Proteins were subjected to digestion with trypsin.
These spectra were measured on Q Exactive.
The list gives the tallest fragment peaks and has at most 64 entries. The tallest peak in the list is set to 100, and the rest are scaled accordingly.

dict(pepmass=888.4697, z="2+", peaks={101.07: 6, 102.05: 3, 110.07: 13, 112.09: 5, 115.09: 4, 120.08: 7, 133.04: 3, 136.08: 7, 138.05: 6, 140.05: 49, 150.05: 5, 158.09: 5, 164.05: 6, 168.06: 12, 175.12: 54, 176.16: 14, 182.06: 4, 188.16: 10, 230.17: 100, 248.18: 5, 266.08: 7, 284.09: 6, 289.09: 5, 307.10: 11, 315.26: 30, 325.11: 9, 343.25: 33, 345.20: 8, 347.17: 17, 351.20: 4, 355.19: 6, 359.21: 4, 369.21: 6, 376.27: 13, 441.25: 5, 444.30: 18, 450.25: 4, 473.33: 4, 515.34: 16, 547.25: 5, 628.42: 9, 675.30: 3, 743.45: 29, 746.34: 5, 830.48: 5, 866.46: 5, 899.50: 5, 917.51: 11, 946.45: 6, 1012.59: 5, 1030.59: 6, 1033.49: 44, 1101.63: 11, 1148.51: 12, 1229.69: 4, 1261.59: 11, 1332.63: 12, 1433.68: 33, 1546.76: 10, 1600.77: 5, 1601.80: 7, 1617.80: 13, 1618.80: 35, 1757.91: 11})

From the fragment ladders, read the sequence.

The precursor ion at m/z 888.4697 carries charge 2+, so its neutral mass is 1774.925 Da.

Reading from the C-terminal end, the y series starts at water plus a proton (19.018):
y1 175.12: +156.10 = R
y3 347.17: +172.05 = a gap that fits D + G (order open)
y5 547.25: +200.08 = a gap that fits A + E (order open)
y6 675.30: +128.05 = Q
y7 746.34: +71.04 = A
y9 946.45: +200.11 = a gap that fits L/I + S, or T + V (order open)
y10 1033.49: +87.04 = S
y11 1148.51: +115.02 = D
y12 1261.59: +113.08 = L/I
y13 1332.63: +71.04 = A
y14 1433.68: +101.05 = T
MH+ minus the last y ion: 342.25 = L/I with the terminal +229.16

b ions in order from the N-terminus, measured from a proton (1.007):
b1 343.25: +342.24 = L/I with the terminal +229.16
b2 444.30: +101.05 = T
b3 515.34: +71.04 = A
b4 628.42: +113.08 = L/I
b5 743.45: +115.03 = D
b6 830.48: +87.03 = S
b7 917.51: +87.03 = S
b8 1030.59: +113.08 = L/I
b9 1101.63: +71.04 = A
b10 1229.69: +128.06 = Q
b? 1601.80: +372.11 = unidentified residues
Whole peptide (MH+, less water) minus the last b ion: 156.12 = R

So far the sequence reads [TMT6plex]-LTALDSSLAQ(200.08 Da)(172.05 Da)R, with masses in place of the unread parts. Leu and Ile weigh the same, so both are written L.

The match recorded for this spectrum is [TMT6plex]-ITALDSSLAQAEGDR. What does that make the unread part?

200.08 = AE (calculated 200.080)
172.05 = GD (calculated 172.048)
The peptide's calculated mass is 1774.926 Da.

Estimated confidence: 99%
Ions assigned:
ion	m/z
cleaved tag	230.17
y1	175.12
y10	1033.49
y14	1433.68
b1	343.25
a1	315.26
b5	743.45
b2	444.30
y3	347.17
b3	515.34
y13	1332.63
y11	1148.51
b7	917.51
y12	1261.59
b9	1101.63
b4	628.42
b14	1601.80
b8	1030.59
imm Q	101.07
y9	946.45
y7	746.34
b6	830.48
b7-H2O	899.50
imm R-NH3	112.09
y1-NH3	158.09
y5	547.25
b8-H2O	1012.59
b10	1229.69
y6	675.30
imm E	102.05